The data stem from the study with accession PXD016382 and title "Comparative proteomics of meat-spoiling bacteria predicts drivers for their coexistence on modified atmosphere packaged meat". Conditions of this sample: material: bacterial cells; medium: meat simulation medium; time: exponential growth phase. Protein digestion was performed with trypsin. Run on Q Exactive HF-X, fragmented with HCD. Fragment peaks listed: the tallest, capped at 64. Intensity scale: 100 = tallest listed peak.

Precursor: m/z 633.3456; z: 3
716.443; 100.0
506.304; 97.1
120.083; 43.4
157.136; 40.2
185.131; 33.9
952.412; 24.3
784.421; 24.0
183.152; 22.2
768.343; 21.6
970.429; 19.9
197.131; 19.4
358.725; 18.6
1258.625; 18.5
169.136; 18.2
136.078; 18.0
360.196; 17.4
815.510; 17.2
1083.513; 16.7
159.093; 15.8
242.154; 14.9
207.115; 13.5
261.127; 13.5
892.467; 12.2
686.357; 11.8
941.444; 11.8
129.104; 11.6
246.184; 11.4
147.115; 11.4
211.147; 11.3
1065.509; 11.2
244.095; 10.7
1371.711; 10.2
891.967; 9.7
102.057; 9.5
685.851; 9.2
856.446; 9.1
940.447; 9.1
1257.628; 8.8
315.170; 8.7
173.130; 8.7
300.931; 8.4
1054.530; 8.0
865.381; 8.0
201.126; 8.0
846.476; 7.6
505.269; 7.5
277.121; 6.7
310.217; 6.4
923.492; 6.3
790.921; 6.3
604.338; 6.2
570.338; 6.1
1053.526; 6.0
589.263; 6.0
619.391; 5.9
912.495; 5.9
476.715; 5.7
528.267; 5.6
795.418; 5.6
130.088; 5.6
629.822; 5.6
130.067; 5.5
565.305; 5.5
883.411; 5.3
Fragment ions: 147.115 y1 +K, 246.184 y2 +V, 506.304 y4 +PY, 619.391 y5 +I, 716.443 y6 +P, 358.725 y6++, 815.510 y7 +V, 315.170 b3 +EKG, 970.429 b8, 1083.513 b9 +I, 129.104 y1-H2O, 130.088 y1-NH3, 865.381 b7-H2O, 952.412 b8-H2O, 476.715 b8-H2O++, 1065.509 b9-H2O, 102.057 a1, 169.136 int VP-CO, 173.130 int SI-CO, 183.152 int PI-CO, 197.131 int VP, 201.126 int SI, 211.147 int PI, 261.127 int PY, 277.121 int EF, 310.217 int IVP, 360.196 int PYV, 570.338 int PIPYV, 120.083 imm. F, 136.078 imm. Y
Sequence: EKGYEFESIVPIPYVK
Match probability: 99%
Competing matches: n/a
Mods: none
Theoretical neutral mass: 1896.9873 Da
Species: Leuconostoc gasicomitatum